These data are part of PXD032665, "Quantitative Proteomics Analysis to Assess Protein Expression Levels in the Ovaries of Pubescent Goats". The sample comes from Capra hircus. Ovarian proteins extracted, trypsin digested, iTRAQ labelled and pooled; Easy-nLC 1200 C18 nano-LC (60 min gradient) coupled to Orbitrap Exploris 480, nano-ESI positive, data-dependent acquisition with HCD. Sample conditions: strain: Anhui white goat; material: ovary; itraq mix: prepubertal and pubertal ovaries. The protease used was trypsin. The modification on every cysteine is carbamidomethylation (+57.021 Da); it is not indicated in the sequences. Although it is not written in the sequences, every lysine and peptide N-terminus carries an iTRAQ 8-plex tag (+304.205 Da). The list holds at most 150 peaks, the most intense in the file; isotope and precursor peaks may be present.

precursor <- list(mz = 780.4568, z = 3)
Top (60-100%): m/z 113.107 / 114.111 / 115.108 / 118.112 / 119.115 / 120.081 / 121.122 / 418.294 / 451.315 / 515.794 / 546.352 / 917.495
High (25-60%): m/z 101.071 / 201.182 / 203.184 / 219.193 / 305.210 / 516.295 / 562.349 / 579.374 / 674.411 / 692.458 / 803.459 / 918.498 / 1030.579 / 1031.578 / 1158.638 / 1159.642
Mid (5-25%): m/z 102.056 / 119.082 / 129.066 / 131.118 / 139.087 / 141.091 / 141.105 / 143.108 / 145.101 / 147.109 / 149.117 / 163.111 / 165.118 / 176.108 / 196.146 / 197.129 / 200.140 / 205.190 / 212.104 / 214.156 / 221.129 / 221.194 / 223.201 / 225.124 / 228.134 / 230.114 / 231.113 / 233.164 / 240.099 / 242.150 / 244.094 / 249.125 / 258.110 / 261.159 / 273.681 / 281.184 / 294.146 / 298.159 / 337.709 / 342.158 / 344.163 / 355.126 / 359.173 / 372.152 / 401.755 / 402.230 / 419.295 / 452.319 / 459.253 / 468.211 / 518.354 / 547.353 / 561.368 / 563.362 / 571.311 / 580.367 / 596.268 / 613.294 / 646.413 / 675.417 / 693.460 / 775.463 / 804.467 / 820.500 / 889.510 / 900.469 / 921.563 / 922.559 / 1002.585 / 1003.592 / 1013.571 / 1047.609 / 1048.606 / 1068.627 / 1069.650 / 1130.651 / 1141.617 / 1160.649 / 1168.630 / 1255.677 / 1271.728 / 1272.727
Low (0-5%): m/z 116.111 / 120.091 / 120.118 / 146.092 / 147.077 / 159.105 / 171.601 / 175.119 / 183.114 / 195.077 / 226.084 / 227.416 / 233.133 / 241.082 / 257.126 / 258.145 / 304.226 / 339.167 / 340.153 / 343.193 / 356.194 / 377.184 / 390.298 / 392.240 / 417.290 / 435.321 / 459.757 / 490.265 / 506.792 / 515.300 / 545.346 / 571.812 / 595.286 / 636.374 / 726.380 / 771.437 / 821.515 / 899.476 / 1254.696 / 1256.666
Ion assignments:
917.495  b5
418.294  b1
114.111  reporter ion
113.107  reporter ion
451.315  y1
119.115  reporter ion
546.352  b2
115.108  reporter ion
121.122  reporter ion
118.112  reporter ion
1158.638  b7
101.071  imm. Q
1030.579  b6
803.459  b4
692.458  y3
674.411  b3
579.374  y2
1159.642  b7 13C
562.349  y2-NH3
918.498  b5 13C
1031.578  b6 13C
305.210  whole tag
242.150  int LQ
230.114  int TQ
921.563  y5
561.368  y2-H2O
804.467  b4 13C
419.295  b1 13C
1002.585  a6
547.353  b2 13C
675.417  b3 13C
1068.627  y6
214.156  int LQ-CO
452.319  y1 13C
1141.617  b7-NH3
102.056  imm. E
372.152  int QEN
200.140  int NL-CO
1272.727  b8 13C
693.460  y3 13C
518.354  a2
1271.728  b8
1160.649  b7 13C2
233.164  int IF-CO
228.134  int NL
244.094  int EN
1003.592  a6 13C
775.463  a4
900.469  b5-NH3
922.559  y5 13C
212.104  int TQ-H2O
261.159  int IF
646.413  a3
390.298  a1
1254.696  b8-NH3
490.265  int QIFT
120.118  reporter ion
116.111  reporter ion
Hits:
* LQQENLQIFTQLQK: near certain, 99%
Modified residues: only the fixed ones
Chemical formula: C91[13C]14H175N27[15N]2O30
Precursor error: +0.7 ppm
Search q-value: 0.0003
Precursor neutral mass: 2338.349 Da
Stretches of unproven order: T10-Q11